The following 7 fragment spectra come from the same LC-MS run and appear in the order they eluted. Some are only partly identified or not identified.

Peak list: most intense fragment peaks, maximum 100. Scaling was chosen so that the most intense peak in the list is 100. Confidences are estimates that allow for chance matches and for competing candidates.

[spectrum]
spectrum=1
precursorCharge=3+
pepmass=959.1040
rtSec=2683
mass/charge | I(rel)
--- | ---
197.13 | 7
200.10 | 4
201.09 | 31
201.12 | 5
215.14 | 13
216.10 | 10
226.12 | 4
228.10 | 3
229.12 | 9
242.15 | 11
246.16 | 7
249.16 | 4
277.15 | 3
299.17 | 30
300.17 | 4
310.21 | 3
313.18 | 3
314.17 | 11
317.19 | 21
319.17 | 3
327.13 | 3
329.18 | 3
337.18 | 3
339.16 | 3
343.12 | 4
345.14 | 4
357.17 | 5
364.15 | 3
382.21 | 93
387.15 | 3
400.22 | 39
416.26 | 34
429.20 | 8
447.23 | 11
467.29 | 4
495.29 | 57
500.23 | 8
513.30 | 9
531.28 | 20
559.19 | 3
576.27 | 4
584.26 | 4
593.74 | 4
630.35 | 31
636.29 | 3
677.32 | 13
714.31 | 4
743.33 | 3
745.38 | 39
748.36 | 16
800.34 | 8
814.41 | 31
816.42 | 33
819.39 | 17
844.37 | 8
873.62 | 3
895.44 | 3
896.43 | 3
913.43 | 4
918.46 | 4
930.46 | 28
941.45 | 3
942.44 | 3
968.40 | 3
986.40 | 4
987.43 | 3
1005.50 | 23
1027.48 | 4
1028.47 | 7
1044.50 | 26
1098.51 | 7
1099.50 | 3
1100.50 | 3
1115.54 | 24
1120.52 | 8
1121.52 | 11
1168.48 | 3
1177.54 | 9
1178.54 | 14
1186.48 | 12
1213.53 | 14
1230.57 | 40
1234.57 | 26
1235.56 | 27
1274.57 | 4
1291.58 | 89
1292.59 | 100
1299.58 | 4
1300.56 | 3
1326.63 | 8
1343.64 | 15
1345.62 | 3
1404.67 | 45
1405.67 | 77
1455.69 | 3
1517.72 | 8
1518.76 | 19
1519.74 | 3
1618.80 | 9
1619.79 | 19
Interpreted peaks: nothing assigned
Possible sequences: none found

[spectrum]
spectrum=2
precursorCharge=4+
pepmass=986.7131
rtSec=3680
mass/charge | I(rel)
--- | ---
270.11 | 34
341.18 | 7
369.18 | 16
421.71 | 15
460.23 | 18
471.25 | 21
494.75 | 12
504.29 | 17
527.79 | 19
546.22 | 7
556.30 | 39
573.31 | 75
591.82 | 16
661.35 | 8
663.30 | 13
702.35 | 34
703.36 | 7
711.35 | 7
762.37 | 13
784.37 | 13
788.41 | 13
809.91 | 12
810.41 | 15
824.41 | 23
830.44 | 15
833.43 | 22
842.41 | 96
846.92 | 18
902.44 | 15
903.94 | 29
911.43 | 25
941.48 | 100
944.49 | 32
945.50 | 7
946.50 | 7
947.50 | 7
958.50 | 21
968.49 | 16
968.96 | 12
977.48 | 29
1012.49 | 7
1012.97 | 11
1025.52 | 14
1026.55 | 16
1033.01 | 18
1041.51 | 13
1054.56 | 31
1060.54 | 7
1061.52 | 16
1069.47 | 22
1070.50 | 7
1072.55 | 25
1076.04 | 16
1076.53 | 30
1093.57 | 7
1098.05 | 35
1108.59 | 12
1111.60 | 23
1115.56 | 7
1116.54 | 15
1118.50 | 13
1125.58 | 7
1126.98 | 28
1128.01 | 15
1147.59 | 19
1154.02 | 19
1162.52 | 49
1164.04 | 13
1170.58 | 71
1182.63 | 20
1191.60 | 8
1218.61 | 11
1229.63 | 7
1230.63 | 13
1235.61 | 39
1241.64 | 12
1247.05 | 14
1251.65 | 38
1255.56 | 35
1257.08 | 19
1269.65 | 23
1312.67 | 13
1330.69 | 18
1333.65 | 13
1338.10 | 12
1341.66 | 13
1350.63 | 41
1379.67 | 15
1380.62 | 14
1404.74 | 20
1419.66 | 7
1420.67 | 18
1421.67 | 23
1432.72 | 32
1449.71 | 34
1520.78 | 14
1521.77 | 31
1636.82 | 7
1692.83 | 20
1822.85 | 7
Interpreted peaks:
270.11 → int(PGD)
369.18 → int(VPGD)
421.71 → b(8)++
460.23 → y(4)
471.25 → b(9)++
527.79 → b(10)++
556.30 → b(11)++
573.31 → b(5)
591.82 → b(12)++
702.35 → y(6)
809.91 → b(15)++
810.41 → b(15)++ M+1
824.41 → b(8)-H2O
830.44 → y(7)
842.41 → b(8)
846.92 → y(14)++
902.44 → y(15)-H2O++
911.43 → y(15)++
941.48 → b(9)
944.49 → y(8)
968.96 → y(16)++
1054.56 → b(10)
1069.47 → y(18)++
1072.55 → y(9)
1093.57 → b(11)-H2O
1111.60 → b(11)
1118.50 → y(19)-NH3++
1126.98 → y(19)++
1154.02 → b(22)++
1162.52 → y(20)++
1182.63 → b(12)
1218.61 → y(10)-NH3
1235.61 → y(10)
1247.05 → b(23)++
1251.65 → b(13)-H2O
1255.56 → y(21)++
1269.65 → b(13)
1350.63 → y(11)
1380.62 → y(23)++
1404.74 → a(14)
1432.72 → b(14)
1449.71 → y(12)
1692.83 → y(14)
Possible sequences:
1. RPGYVPGDVLGASYWADNSDEGWVDYQNKELNNGR at M+2, probability 99%
Matched intensity: 59%

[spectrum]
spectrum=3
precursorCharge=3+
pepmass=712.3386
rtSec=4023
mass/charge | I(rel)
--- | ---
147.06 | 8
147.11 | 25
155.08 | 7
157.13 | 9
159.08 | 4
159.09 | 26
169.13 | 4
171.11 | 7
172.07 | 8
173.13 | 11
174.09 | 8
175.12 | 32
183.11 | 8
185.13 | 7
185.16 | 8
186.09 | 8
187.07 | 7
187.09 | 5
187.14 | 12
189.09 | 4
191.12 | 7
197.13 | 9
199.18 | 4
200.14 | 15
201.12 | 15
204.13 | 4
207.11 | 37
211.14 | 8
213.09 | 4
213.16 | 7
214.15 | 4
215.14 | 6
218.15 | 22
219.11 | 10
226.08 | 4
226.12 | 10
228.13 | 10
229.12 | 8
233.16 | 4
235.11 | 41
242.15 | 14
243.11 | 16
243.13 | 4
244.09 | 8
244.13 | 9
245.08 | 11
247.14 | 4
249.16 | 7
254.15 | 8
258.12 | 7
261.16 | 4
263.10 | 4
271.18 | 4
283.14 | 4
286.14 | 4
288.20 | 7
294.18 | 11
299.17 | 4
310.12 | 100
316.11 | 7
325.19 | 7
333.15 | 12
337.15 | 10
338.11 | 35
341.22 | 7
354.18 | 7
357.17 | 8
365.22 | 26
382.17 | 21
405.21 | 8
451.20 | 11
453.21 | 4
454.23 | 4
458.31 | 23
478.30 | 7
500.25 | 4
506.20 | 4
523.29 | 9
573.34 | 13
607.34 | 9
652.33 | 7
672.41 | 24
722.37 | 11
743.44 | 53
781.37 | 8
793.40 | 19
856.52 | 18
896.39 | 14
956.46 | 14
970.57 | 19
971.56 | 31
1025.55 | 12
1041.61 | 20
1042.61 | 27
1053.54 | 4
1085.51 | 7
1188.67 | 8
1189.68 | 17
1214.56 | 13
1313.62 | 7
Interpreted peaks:
147.06 → a(1)
147.11 → y(1)
183.11 → y(3)++
200.14 → y(2)-H2O
201.12 → y(2)-NH3
218.15 → y(2)
310.12 → a(2)
316.11 → int(ADE)
338.11 → b(2)
357.17 → int(IQD)
365.22 → y(3)
405.21 → int(YIQ)
451.20 → b(3)
478.30 → y(4)
607.34 → y(5)
722.37 → y(6)
793.40 → y(7)
956.46 → y(8)
1085.51 → y(9)
1214.56 → y(10)
1313.62 → y(11)
Possible sequences:
1. (+43.01)-MYIQDKVEEYADEIFAK, probability 90%
Precursor mass error: +0.5 ppm
Matched intensity: 30%

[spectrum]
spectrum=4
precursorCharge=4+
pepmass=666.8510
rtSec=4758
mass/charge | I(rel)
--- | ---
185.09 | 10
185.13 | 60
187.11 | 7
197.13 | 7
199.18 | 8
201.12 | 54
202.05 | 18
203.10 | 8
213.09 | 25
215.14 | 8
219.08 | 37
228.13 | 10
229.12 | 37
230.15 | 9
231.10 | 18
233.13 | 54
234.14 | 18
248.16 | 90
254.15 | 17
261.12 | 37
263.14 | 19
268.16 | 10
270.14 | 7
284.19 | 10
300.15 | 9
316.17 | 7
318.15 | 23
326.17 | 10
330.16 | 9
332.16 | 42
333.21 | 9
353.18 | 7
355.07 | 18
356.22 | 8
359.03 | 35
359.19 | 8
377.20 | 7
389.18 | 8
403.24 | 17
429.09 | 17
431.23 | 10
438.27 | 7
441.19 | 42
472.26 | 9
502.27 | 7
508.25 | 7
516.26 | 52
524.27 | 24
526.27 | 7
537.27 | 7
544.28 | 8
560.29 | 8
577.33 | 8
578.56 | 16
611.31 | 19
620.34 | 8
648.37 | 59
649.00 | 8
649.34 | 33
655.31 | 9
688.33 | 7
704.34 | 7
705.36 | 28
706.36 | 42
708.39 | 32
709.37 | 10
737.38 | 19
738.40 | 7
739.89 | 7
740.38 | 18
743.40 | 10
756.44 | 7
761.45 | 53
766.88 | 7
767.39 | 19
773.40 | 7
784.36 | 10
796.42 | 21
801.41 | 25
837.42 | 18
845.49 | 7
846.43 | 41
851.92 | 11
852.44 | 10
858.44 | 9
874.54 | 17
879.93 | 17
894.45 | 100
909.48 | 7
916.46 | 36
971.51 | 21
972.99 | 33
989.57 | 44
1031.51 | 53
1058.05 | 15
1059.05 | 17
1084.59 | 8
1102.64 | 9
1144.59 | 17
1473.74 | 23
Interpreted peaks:
185.13 → b(2)
230.15 → y(2)-H2O
248.16 → y(2)
268.16 → b(3)-CH4SO
284.19 → int(LGI)
318.15 → int(M(+15.99)LG)
330.16 → int(SEI)
332.16 → b(3)
356.22 → int(EII)
359.19 → y(3)-H2O
377.20 → y(3)
389.18 → int(AM(+15.99)LG)
431.23 → int(M(+15.99)LGI)
472.26 → int(ILGM(+57.02))
502.27 → b(5)
516.26 → y(9)++
524.27 → y(4)
620.34 → y(11)-H2O++
708.39 → y(6)
737.38 → y(13)++
837.42 → y(7)
846.43 → y(15)++
894.45 → y(8)
1031.51 → y(9)
1144.59 → y(10)
1473.74 → y(13)
Possible sequences:
1. LAM(+15.99)LGILGM(+57.02)FASEIIHGEALFETK, probability 45%

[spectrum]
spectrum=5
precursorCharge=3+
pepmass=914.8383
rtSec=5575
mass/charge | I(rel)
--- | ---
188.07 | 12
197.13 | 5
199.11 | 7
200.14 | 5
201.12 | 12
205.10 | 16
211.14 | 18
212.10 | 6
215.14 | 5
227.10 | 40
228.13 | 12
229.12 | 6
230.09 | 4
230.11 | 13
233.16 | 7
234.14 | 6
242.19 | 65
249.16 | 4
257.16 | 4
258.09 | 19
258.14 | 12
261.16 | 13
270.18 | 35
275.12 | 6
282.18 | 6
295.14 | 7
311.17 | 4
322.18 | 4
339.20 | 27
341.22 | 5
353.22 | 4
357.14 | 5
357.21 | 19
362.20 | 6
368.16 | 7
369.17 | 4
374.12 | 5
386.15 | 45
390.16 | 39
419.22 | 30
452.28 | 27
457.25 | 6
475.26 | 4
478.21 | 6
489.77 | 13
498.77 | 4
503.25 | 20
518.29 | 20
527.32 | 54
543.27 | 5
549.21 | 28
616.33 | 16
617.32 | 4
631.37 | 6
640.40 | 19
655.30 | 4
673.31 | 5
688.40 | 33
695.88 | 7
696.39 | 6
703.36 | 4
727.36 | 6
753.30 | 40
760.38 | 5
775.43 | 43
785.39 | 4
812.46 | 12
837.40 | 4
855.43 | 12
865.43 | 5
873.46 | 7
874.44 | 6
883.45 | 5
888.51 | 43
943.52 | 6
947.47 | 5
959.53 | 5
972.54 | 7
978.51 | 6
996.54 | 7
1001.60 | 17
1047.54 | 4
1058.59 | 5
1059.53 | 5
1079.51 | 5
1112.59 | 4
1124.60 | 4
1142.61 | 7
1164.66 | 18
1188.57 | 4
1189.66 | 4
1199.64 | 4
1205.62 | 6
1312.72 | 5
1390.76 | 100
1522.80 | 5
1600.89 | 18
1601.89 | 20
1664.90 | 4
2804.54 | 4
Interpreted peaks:
199.11 → int(PE-CO)
201.12 → int(IS)
211.14 → int(PI)
212.10 → int(TQ-H2O)
227.10 → int(PE)
228.13 → int(GIG)
230.11 → int(TQ)
234.14 → y(2)
242.19 → a(2)
258.14 → int(SLG)
270.18 → b(2)
339.20 → b(3)-H2O
341.22 → int(LGIG)
357.21 → b(3)
362.20 → y(4)
390.16 → int(PEY)
419.22 → y(5)
452.28 → b(4)-H2O
503.25 → int(IPEY)
518.29 → y(6)
527.32 → b(5)
616.33 → int(PEYIL)
631.37 → y(7)
640.40 → b(6)
688.40 → y(8)
695.88 → y(14)++
703.36 → int(PEYILS)
775.43 → y(9)
812.46 → b(8)
888.51 → y(10)
996.54 → b(10)-H2O
1001.60 → y(11)
1124.60 → b(11)-H2O
1142.61 → b(11)
1164.66 → y(12)
1390.76 → y(14)
1600.89 → y(16)
1601.89 → y(16) M+1
Possible sequences:
1. (+57.02)-VISLGIGDTTQPIPEYILSGLVGGASK, probability 70%

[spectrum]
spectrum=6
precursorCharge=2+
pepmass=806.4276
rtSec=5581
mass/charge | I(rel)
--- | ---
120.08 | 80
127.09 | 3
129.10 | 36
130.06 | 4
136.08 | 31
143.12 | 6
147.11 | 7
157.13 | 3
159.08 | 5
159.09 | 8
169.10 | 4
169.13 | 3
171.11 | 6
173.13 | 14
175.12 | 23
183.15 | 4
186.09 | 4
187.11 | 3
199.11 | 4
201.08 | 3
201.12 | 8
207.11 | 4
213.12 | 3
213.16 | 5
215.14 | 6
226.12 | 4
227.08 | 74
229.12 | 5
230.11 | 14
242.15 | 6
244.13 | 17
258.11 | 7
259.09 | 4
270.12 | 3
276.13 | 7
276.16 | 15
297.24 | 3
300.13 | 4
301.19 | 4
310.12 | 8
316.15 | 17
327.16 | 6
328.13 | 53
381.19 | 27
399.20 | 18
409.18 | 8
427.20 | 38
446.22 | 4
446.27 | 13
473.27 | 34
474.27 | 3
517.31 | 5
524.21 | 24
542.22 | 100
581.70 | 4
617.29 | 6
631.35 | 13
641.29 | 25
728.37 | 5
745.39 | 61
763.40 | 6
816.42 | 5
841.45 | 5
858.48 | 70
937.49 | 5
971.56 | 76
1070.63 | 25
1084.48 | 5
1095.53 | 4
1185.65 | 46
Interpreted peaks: nothing assigned
Possible sequences: no reliable match

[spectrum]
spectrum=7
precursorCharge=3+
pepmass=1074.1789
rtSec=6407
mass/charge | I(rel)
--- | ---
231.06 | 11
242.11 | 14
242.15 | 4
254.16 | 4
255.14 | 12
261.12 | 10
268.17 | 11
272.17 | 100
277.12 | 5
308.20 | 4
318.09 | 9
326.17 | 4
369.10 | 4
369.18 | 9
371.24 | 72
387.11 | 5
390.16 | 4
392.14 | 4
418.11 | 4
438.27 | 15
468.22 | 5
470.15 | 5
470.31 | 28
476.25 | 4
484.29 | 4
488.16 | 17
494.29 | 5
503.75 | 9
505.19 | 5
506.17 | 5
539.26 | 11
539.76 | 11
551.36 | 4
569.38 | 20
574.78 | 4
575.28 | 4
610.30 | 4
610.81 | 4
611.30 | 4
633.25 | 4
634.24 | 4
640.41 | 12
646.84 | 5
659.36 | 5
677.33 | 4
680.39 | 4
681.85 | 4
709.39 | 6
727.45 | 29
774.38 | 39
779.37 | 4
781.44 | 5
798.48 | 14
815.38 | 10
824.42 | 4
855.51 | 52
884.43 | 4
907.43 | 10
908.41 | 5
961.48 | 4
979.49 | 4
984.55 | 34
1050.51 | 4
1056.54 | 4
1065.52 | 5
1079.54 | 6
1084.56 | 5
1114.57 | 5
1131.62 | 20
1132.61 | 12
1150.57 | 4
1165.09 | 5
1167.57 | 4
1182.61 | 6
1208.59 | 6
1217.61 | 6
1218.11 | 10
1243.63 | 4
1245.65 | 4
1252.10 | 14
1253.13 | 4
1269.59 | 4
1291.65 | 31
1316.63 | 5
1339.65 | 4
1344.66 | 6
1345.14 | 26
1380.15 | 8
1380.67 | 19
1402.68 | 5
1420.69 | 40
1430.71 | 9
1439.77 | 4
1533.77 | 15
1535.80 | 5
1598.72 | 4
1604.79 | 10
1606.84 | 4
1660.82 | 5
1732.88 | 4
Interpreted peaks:
231.06 → b(2)
242.15 → int(LQ)
254.16 → y(2)-H2O
255.14 → y(2)-NH3
272.17 → y(2)
277.12 → int(FE)
318.09 → b(3)
371.24 → y(3)
387.11 → b(4)-H2O
438.27 → int(PVLQ)
470.31 → y(4)
488.16 → b(5)-H2O
506.17 → b(5)
551.36 → int(PVLQL)
569.38 → y(5)
640.41 → y(6)
727.45 → y(7)
798.48 → y(8)
815.38 → b(8)
855.51 → y(9)
984.55 → y(10)
1131.62 → y(11)
1269.59 → b(12)-NH3
1291.65 → y(12)
1339.65 → b(13)-H2O
1402.68 → y(13)-H2O
1420.69 → y(13)
1533.77 → y(14)
1598.72 → b(16)-H2O
1732.88 → y(17)
Possible sequences:
1. DDSSTPVLQLETAMGAAIEC(+57.02)FEGASAVVVPR, probability 90%
Precursor mass error: -8.7 ppm
Matched intensity: 56%

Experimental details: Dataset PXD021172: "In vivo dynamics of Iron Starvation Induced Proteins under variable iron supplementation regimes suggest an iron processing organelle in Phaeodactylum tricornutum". Derived from Phaeodactylum tricornutum. The proteins were cleaved with trypsin. Tandem mass spectra were obtained on Q Exactive Plus.